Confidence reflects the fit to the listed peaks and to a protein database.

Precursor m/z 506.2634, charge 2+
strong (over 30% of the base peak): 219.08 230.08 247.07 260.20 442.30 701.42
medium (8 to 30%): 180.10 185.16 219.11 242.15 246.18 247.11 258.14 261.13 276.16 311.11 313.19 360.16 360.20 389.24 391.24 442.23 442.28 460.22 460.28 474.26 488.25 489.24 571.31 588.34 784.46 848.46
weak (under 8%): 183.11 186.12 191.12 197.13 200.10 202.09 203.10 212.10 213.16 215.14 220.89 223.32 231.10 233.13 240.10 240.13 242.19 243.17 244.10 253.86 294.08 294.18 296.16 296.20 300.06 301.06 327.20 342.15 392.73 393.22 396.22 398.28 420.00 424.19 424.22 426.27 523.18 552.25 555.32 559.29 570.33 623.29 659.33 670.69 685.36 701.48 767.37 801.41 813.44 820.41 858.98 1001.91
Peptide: YM[Oxidation]LQAIEK (secure, 99%)
Modified residues: oxidation on M2
Formula: C45H74N10O14S
Monoisotopic mass: 1010.5107 Da
Intensity explained: 36%
Cleavages seen: 6 of 7
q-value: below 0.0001
From protein: Rubredoxin:oxygen oxidoreductase, putative (CT2285, Q8KA83)
Position in protein: 204-211
Organism: Chlorobaculum tepidum
Precursor neutral mass: 1010.512 Da
Residues whose order the peaks leave open: E7-K8
Assignments: 276.16 [y2], 389.24 [y3], 460.28 [y4], 588.34 [y5], 701.42 [y6], 848.46 [y7], 311.11 [b2], 424.19 [b3], 552.25 [b4], 623.29 [b5], 258.14 [y2-H2O], 570.33 [y5-H2O], 571.31 [y5-NH3], 784.46 [y7-CH4SO], 247.11 [b2-CH4SO], 360.20 [b3-CH4SO], 488.25 [b4-CH4SO], 559.29 [b5-CH4SO], 801.41 [b7-CH4SO], 474.26 [p-CH4SO²⁺], 313.19 [int LQA], 426.27 [int LQAI], 442.23 [int QAIE], 460.22 [int M[Oxidation]LQA]

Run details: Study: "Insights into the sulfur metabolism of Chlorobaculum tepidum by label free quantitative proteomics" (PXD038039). Biological source: Chlorobaculum tepidum TLS. Conditions of this sample: material: whole cell lysate; time: 40 hours post incubation. Digestion enzyme: trypsin. The peptide ions were fragmented by HCD.